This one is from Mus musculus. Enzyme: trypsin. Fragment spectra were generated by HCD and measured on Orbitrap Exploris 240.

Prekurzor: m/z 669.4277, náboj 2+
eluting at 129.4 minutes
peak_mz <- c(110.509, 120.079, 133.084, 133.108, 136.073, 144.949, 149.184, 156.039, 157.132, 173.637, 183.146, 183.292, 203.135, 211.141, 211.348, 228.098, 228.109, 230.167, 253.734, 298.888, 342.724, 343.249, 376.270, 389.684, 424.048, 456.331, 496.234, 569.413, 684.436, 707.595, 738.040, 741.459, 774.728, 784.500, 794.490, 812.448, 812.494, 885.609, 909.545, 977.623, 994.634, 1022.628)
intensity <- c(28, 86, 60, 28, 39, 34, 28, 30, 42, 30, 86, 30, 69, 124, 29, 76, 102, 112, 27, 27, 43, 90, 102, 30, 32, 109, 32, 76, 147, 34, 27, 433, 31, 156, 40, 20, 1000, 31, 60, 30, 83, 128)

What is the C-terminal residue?
That is leucine or isoleucine (L/I).

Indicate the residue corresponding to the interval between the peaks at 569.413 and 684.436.
Spacing 115.023 -> aspartate (D), residue mass 115.027.

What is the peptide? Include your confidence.
  [TMT6plex]-LLLDGAPLIAI (prob. 0.99)

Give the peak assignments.
internal PL-CO at 183.146, y2+ at 203.135, internal PL at 211.141, cleaved tag at 230.167, b1+ at 343.249, b2+ at 456.331, b3+ at 569.413, b4+ at 684.436, b5+ at 741.459, a6+ at 784.500, b6-H2O+ at 794.490, b6+ at 812.494, b7+ at 909.545, a8+ at 994.634, b8+ at 1022.628